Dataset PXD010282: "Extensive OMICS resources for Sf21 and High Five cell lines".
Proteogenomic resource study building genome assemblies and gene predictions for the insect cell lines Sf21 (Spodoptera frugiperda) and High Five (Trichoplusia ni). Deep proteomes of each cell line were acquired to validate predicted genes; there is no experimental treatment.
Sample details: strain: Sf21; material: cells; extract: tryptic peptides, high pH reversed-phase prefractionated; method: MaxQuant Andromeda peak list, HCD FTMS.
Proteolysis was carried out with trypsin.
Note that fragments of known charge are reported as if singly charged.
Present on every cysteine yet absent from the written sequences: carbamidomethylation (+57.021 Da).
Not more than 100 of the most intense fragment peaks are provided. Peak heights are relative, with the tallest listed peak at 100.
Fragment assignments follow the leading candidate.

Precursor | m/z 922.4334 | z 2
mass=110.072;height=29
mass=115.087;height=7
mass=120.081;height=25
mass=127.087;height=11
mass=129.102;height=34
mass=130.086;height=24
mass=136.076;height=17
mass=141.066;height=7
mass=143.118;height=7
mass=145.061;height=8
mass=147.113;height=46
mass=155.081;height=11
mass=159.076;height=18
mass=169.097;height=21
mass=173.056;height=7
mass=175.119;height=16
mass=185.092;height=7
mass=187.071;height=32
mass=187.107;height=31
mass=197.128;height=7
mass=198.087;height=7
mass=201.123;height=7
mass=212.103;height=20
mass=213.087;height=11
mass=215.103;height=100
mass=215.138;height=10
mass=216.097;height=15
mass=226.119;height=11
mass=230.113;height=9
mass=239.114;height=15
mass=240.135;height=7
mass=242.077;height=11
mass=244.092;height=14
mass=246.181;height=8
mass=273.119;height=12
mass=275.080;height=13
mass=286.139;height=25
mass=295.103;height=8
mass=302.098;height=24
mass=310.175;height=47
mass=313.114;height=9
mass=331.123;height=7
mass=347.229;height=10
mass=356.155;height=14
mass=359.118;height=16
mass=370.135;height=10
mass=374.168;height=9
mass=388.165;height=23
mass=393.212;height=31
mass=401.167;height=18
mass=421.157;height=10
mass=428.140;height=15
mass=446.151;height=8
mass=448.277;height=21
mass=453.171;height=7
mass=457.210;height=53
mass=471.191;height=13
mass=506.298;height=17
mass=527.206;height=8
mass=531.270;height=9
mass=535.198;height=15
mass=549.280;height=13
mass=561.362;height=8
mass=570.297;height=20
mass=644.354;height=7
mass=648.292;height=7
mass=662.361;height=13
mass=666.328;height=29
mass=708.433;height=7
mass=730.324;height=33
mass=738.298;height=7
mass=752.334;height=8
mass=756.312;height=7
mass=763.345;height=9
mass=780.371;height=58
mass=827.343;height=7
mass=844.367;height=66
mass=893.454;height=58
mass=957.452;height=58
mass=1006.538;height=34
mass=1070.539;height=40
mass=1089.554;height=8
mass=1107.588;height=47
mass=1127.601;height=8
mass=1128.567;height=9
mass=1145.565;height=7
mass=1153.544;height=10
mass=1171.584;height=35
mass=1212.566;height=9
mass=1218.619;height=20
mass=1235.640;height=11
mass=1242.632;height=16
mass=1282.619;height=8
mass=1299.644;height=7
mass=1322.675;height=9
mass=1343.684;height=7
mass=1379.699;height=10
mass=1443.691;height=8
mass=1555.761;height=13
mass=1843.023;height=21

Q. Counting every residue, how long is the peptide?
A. Length: 16 residues.

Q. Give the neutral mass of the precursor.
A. 1842.852 Da, i.e. (m/z − 1.00728) × 2.

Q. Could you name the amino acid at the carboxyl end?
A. The residue is lysine (K).

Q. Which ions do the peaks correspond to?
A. y_1-H2O 129.102, y_1-NH3 130.086, Imm-Y 136.076, y_1 147.113, a_2 187.107, b_2 215.103, int(ADG) 244.092, int(GSQ) 273.119, b_3 286.139, int(DAD) 302.098, y_2 310.175, int(ADGS) 331.123, int(DADG) 359.118, int(GSQT) 374.168, int(LNC) 388.165, y_3-CH4SO 393.212, b_4 401.167, int(CLM[+15.9949]) 421.157, y_3 457.210, y_4-CH4SO 506.298, b_6-H2O 527.206, int(NCLM[+15.9949]) 535.198, y_4 570.297, y_5-CH4SO 666.328, y_5 730.324, b_8-H2O 756.312, y_6-CH4SO 780.371, y_6-NH3 827.343, y_6 844.367, y_7-CH4SO 893.454, y_7 957.452, y_8-CH4SO 1006.538, y_8 1070.539, y_9-CH4SO 1107.588, y_9 1171.584, y_10-CH4SO 1235.640, y_10-NH3 1282.619, y_10 1299.644, y_11-CH4SO 1322.675, y_12-CH4SO 1379.699, y_12 1443.691

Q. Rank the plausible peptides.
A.
  VDADGSQTLLNCLM[+15.9949]YK 99%

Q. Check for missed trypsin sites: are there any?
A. No, none.

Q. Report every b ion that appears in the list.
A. b2, b3 and b4.